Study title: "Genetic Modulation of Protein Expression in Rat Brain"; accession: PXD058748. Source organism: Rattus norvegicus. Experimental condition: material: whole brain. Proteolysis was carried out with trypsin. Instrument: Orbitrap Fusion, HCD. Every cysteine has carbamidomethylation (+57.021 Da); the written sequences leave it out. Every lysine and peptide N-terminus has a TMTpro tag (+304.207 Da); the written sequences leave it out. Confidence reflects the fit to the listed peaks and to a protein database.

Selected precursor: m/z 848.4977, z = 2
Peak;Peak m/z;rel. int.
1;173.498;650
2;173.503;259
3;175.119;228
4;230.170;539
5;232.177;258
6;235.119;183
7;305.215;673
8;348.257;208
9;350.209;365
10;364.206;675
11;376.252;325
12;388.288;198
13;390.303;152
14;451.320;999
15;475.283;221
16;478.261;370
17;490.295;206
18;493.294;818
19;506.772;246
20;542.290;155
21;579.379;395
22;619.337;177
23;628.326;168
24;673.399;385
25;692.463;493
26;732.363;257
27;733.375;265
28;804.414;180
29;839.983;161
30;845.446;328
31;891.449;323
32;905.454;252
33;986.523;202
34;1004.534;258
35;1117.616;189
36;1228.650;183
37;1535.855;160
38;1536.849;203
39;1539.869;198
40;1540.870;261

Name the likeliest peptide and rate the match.
ANENASLLQK
Estimated confidence: firm, 99%

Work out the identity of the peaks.
y1+ at 451.320; y2+ at 579.379; y3+ at 692.463; b1+ at 376.252; b2+ at 490.295; b3+ at 619.337; b4+ at 733.375; b5+ at 804.414; b6+ at 891.449; b7+ at 1004.534; b8+ at 1117.616; b7-H2O+ at 986.523; b9-NH3+ at 1228.650; a1+ at 348.257; precursor-NH3++ at 839.983; cleaved tag at 305.215

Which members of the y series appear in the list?
y1, y2 and y3.